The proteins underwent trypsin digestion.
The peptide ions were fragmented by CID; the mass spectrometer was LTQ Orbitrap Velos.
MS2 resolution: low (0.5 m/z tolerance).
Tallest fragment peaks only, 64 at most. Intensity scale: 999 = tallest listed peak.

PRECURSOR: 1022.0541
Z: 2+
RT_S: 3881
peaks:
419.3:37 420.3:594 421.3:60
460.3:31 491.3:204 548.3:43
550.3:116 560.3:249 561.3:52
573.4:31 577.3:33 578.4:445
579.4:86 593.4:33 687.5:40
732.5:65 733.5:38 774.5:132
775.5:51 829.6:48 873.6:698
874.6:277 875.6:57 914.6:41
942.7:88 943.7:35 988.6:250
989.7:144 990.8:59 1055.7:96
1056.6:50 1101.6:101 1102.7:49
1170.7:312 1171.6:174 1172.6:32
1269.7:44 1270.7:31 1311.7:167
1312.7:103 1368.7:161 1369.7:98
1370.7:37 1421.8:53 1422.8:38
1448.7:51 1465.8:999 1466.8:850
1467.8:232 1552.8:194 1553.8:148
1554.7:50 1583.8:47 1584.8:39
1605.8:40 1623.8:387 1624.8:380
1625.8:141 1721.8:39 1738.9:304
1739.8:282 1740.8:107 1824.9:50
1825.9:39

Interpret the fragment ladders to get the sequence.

Precursor m/z 1022.0541 at 2+ works out to 2042.094 Da neutral mass.

y fragments, read from the C-terminus, starting with one water and one proton (19.018):
y? 460.3: +441.3 = unidentified residues
y? 573.4: +113.1 = L/I
y? 687.5: +114.1 = N
y? 774.5: +87.0 = S
y? 873.6: +99.1 = V
y? 988.6: +115.0 = D
y? 1101.6: +113.0 = L/I
y? 1311.7: +210.1 = a gap that fits L/I + P (order open)
y? 1368.7: +57.0 = G
y? 1465.8: +97.1 = P
y? 1552.8: +87.0 = S
y? 1623.8: +71.0 = A
From the final y ion to the full peptide (MH+): 419.3 = D with the terminal +304.21

b series, reading in from the N-terminus, initial value a proton (1.007):
b1 420.3: +419.3 = D with the terminal +304.21
b2 491.3: +71.0 = A
b3 578.4: +87.1 = S
b5 732.5: +154.1 = a gap that fits G + P (order open)
b6 829.6: +97.1 = P
b7 942.7: +113.1 = L/I
b8 1055.7: +113.0 = L/I
b9 1170.7: +115.0 = D
b10 1269.7: +99.0 = V
b? 1583.8: +314.1 = a gap that fits Q + W (order open)
Last b ion to whole peptide (MH+, less water): 441.3 = unidentified residues

Partial sequence: (itraq8)-DASPGPLLDVSNL[gap 441.3]. I and L are not distinguished.

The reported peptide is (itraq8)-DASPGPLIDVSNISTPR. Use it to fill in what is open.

STPR accounts for the 441.3 gap (calc. 441.234).
Peptide mass: 2042.095 Da (calculated).

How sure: firm, 99%
Explained peaks: 420.3 b1, 421.3 b1+i, 460.3 y4, 491.3 b2, 550.3 a3, 560.3 b3-18, 561.3 b3-18+i, 573.4 y5, 578.4 b3, 579.4 b3+i, 687.5 y6, 732.5 b5, 774.5 y7, 775.5 y7+i, 829.6 b6, 873.6 y8, 874.6 y8+i, 914.6 a7, 942.7 b7, 943.7 b7+i, 988.6 y9, 989.7 y9+i, 1055.7 b8, 1056.6 b8+i, 1101.6 y10, 1102.7 y10+i, 1170.7 b9, 1171.6 b9+i, 1269.7 b10, 1270.7 b10+i, 1311.7 y12, 1312.7 y12+i, 1368.7 y13, 1369.7 y13+i, 1448.7 y14-17, 1465.8 y14, 1466.8 y14+i, 1552.8 y15, 1553.8 y15+i, 1583.8 b13, 1584.8 b13+i, 1605.8 y16-18, 1623.8 y16, 1624.8 y16+i